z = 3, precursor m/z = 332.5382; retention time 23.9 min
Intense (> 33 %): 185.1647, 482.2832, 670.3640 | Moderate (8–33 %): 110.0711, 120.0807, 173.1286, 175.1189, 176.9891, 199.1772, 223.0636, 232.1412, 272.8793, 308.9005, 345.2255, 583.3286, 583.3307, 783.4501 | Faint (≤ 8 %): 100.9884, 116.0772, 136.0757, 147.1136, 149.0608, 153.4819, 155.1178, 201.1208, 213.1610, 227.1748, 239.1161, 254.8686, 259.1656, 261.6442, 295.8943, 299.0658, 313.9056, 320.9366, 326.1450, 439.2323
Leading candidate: VILSTHLGR
Conf.: almost certain
Modified residues: none
Monoisotopic mass: 994.5924 Da
Error: +0.4 ppm
Bond coverage: 7 of 8
Residues the ladder does not order: V1-I2
Ion assignments:
  175.12 y1 +R
  232.14 y2 +G
  345.23 y3 +L
  482.28 y4 +H
  583.33 y5 +T
  670.36 y6 +S
  783.45 y7 +L
  213.16 b2 +VI
  185.16 a2
  227.17 int IL
  239.12 int TH
  326.15 int STH
  439.23 int LSTH
  110.07 H immonium

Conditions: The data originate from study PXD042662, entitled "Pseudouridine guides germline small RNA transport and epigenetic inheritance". Source species: Arabidopsis thaliana. Conditions of this sample: extract: anti-GFP immunoprecipitation. Digestion was done with trypsin. The peptides were measured on Orbitrap Exploris 480.